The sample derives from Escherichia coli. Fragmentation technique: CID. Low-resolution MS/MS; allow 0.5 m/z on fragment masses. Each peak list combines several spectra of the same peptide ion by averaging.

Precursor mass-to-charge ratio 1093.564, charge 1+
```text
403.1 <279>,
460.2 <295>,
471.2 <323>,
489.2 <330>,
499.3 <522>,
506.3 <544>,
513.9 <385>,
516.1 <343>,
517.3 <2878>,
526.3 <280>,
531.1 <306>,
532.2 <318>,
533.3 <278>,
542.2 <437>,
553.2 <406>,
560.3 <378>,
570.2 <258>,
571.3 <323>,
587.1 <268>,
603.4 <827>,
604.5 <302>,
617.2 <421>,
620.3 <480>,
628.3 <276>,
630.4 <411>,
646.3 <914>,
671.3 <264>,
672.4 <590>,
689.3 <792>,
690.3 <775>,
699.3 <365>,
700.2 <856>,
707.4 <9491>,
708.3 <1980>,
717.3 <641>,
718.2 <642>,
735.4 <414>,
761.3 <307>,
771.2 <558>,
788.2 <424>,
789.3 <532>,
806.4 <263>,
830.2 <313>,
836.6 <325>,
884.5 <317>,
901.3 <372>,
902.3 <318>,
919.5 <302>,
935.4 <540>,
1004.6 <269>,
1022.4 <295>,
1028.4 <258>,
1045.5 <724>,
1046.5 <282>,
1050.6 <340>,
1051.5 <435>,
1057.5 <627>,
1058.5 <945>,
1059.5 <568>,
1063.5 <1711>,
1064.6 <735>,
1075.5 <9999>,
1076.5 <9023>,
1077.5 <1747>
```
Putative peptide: ASVESNFALR
Match confidence: 99%
Also possible: none
Chemical formula: C47H76N14O16
Calculated monoisotopic mass: 1092.5564 Da
Share of listed intensity explained: 33%
Protein's organism: Escherichia coli
Peak identities:
- y5-NH3, 603.4
- y5-NH3 13C, 604.5
- y6 or a7, 707.4
- prec-H2O, 1075.5